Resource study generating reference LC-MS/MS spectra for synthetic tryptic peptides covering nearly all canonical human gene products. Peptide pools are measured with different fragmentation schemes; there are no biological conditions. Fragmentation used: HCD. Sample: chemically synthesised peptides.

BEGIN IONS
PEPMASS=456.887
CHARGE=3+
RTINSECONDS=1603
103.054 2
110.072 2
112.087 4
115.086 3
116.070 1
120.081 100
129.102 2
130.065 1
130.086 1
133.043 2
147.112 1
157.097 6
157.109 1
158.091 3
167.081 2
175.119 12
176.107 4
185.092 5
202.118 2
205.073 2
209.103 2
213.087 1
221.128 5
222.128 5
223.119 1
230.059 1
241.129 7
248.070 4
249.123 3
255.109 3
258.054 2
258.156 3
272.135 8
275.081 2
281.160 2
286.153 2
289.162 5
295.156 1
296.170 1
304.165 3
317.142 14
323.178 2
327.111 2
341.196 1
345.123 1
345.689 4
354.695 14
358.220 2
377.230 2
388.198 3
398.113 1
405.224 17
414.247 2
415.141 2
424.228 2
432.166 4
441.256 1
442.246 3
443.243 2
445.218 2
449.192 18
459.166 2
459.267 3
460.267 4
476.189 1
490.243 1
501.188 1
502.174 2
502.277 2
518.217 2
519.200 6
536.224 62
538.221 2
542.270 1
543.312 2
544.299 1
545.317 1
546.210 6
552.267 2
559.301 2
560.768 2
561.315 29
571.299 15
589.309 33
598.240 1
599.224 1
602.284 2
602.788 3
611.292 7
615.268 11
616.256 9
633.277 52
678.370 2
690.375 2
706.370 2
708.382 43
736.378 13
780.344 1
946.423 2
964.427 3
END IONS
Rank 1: FTRPSFPSC[Carbamidomethyl]NR [0.99]
Mods: carbamidomethylation on C9; Formula: C59H89N19O17S; Calculated monoisotopic mass: 1367.6405 Da; Cleavages seen: 10 of 10; Precursor neutral mass: 1367.639 Da; Order not shown by the fragments: none
Fragment assignments:
y1: 175.119
y2: 289.162
y3: 449.192
y4: 536.224
y5: 633.277
y5++: 317.142
y6: 780.344
y8: 964.427
y9++: 560.768
y10++: 611.292
b2: 249.123
b3: 405.224
b4: 502.277
b5: 589.309
b5++: 295.156
b6: 736.378
y1-H2O: 157.109
y1-NH3: 158.091
y2-NH3: 272.135
y3-NH3: 432.166
y4-H2O: 518.217
y4-NH3: 519.200
y5-H2O: 615.268
y5-NH3: 616.256
y8-H2O: 946.423
y10-H2O++: 602.284
b3-NH3: 388.198
b5-H2O: 571.299
b5-H2O++: 286.153
a2: 221.128
a3: 377.230
a5: 561.315
a6: 708.382
int(PS-CO): 157.097
int(PS-H2O): 167.081
int(PS): 185.092
int(SC[Carbamidomethyl]-H2O): 230.059
int(SC[Carbamidomethyl]): 248.070
int(TR): 258.156
int(C[Carbamidomethyl]N): 275.081
int(PSC[Carbamidomethyl]-H2O): 327.111
int(RPS): 341.196
int(PSC[Carbamidomethyl]): 345.123
int(PSC[Carbamidomethyl]N): 459.166
imm R-NH3: 112.087
imm F: 120.081
imm C(cam): 133.043
y10-H2O++ isotope: 602.788